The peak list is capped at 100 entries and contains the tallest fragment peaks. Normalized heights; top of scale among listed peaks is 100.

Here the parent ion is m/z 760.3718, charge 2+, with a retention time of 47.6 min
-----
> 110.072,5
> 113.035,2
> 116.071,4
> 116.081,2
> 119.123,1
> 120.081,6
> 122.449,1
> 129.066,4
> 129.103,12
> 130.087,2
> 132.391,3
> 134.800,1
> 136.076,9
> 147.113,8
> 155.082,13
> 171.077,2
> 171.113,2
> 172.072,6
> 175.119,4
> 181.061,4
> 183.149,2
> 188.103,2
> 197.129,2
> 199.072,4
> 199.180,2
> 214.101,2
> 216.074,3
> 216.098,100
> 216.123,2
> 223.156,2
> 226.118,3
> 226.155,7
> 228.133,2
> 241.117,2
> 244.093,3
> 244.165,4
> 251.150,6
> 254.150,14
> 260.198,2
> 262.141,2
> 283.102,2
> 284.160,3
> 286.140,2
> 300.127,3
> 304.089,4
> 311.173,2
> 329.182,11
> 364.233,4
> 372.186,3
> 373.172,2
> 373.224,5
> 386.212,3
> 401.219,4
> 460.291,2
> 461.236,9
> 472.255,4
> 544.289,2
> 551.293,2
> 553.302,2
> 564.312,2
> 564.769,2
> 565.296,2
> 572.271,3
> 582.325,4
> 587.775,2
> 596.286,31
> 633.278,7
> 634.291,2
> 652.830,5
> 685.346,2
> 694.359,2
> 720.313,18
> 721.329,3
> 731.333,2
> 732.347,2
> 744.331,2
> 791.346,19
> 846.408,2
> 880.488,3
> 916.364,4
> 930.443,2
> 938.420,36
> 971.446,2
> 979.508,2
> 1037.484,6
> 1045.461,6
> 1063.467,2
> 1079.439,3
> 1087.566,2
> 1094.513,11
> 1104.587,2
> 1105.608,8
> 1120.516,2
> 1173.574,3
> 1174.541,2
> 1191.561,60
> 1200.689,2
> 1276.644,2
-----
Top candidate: TNLPGVFASGDAQDK - 70%; alternatively TNIPGVFASGDAQDK - 25%
I/L variants: identical fragment masses.
Observed mass: 1518.729 Da
Matched peaks for the first candidate:
120.08	immonium F
129.10	y1-H2O+
130.09	y1-NH3+
147.11	y1+
155.08	int PG
188.10	a2+
199.07	b2-NH3+
216.10	b2+
228.13	int NL
244.09	int QD
254.15	int PGV
262.14	y2+
311.17	b3-H2O+
329.18	b3+
372.19	y3-H2O+
373.17	y3-NH3+
401.22	int PGVF
461.24	y4+
472.26	int PGVFA
564.31	b6-H2O+
565.30	b6-NH3+
582.33	b6+
587.78	y12-NH3++
596.29	y12++
633.28	y6+
652.83	y13++
720.31	y7+
791.35	y8+
938.42	y9+
1037.48	y10+
1094.51	y11+
1174.54	y12-NH3+
1191.56	y12+

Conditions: The material is from Maribacter sp. MAR_2009_72. Conditions of this sample: strain: MAR_2009_72 (DSM 29384); material: cells; medium: HaHa_100V with 0.3 g/L casamino acids; treatment: galactose; dose: 2 g/L; time: harvest at OD600 0.25. Digestion enzyme: trypsin. Spectra from Q Exactive HF, fragmentation method HCD.